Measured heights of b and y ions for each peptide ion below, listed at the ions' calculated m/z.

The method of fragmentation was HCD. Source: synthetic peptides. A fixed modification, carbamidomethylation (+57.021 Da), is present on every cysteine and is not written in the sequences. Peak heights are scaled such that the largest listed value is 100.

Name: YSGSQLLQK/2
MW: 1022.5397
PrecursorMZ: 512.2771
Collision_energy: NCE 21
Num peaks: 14
147.113 14 y(1)
251.103 56 b(2)
275.171 10 y(2)
388.255 9 y(3)
395.156 3 b(4)
430.745 4 y(8)++
501.340 7 y(4)
629.398 6 y(5)
636.299 5 b(6)
716.430 12 y(6)
749.383 5 b(7)
773.452 100 y(7)
860.484 50 y(8)
877.441 9 b(8)

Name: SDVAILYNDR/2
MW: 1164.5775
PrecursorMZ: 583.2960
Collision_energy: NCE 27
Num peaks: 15
175.119 8 y(1)
203.066 16 b(2)
290.146 2 y(2)
302.135 60 b(3)
373.172 64 b(4)
397.214 3 y(6)++
404.189 13 y(3)
482.267 2 y(8)++
486.256 23 b(5)
567.252 69 y(4)
599.340 4 b(6)
680.336 100 y(5)
793.420 53 y(6)
864.457 51 y(7)
963.526 6 y(8)

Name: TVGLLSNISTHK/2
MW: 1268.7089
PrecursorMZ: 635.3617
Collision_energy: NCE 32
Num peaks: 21
147.113 4 y(1)
201.123 53 b(2)
258.145 64 b(3)
284.172 14 y(2)
371.229 21 b(4)
385.219 10 y(3)
393.709 3 y(7)++
450.251 13 y(8)++
472.251 23 y(4)
484.313 4 b(5)
506.793 4 y(9)++
535.304 33 y(10)++
584.838 6 y(11)++
585.336 12 y(5)
685.388 2 b(7)
699.378 16 y(6)
786.410 81 y(7)
798.472 1 b(8)
899.495 68 y(8)
1012.579 9 y(9)
1069.600 100 y(10)